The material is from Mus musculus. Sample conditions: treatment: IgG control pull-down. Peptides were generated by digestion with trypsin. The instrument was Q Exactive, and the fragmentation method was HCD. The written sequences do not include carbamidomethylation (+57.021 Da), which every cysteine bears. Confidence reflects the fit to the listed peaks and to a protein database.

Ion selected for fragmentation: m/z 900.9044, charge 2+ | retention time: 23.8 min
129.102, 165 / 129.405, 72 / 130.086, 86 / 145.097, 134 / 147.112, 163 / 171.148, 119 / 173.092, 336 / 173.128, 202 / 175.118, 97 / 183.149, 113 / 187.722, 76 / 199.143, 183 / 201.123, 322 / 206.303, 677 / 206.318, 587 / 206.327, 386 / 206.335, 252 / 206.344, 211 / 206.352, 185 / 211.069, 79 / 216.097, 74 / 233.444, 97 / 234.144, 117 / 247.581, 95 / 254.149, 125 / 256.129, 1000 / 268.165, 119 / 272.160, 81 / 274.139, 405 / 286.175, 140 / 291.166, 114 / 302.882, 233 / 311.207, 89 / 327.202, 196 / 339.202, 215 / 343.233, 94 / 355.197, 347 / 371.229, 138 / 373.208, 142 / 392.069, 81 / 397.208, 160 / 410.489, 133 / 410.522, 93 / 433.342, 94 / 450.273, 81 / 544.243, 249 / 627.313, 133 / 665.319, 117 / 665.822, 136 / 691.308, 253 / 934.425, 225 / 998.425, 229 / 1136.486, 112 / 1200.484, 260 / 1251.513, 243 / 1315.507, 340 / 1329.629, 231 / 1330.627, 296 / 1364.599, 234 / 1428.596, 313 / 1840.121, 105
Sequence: TATVLDSDGSYFM(+15.99)YSK
Confidence: 99%
Formula: C79H117N17O29S | Backbone bonds with an ion: 11 of 15 | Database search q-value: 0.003 | Cleavage: one end was not made by the enzyme | Order not fixed by the main ion series: T1-A2, S7-D8, G9-Y11
Ion assignments: y1-H2O = 129.102, y1-NH3 = 130.086, a2 = 145.097, y1 = 147.112, b2 = 173.092, y2 = 234.144, internal ATV-H2O = 254.149, b3-H2O = 256.129, internal ATV = 272.160, b3 = 274.139, b4-H2O = 355.197, b4 = 373.208, y3 = 397.208, y4 = 544.243, y5-CH4SO = 627.313, y5 = 691.308, y8-CH4SO = 934.425, y8 = 998.425, y10-CH4SO = 1136.486, y10 = 1200.484, y11-CH4SO = 1251.513, y11 = 1315.507, y12-CH4SO = 1364.599, y12 = 1428.596